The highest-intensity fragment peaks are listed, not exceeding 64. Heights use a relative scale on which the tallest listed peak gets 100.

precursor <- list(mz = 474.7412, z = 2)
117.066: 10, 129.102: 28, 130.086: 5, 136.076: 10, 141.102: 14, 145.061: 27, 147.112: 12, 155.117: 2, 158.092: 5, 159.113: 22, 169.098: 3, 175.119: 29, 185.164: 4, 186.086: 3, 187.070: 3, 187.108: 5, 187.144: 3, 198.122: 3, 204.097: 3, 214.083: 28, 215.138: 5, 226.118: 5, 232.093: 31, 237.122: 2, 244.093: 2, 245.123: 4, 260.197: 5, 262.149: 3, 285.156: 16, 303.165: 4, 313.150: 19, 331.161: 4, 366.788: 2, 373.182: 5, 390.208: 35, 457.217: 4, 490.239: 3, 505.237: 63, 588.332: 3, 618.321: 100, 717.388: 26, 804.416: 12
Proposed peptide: SGSVIDQSR, confident, 99%
Modified residues: none; Molecular formula: C37H65N13O16; Theoretical neutral mass: 947.4672 Da; Matched intensity: 77%; Bond coverage: 7 of 8; Source protein: Uromodulin (UMOD, P07911); Location: 589-597; Protein's organism: Homo sapiens
Identified fragments: 117.07 is a2 | 145.06 is b2 | 158.09 is y1-NH3 | 159.11 is internal-SV-CO | 169.10 is internal-SV-H2O | 175.12 is y1 | 187.11 is internal-SV | 204.10 is a3 | 214.08 is b3-H2O | 232.09 is b3 | 244.09 is internal-DQ | 245.12 is y2-NH3 | 262.15 is y2 | 303.17 is a4 | 313.15 is b4-H2O | 331.16 is b4 | 373.18 is y3-NH3 | 390.21 is y3 | 505.24 is y4 | 618.32 is y5 | 717.39 is y6 | 804.42 is y7

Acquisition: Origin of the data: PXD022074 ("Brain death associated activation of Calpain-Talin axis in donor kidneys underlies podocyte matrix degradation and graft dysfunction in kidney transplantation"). Sample origin: Homo sapiens. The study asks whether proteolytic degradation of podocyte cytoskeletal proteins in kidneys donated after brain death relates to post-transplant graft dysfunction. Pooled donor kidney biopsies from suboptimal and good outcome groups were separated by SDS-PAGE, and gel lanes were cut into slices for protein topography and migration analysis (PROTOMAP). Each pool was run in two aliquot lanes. Experimental condition: run type: fraction series; material: kidney cortex biopsy, pooled; fraction: gel slice 07. The digest was prepared with trypsin. MS/MS acquired on Q Exactive HF.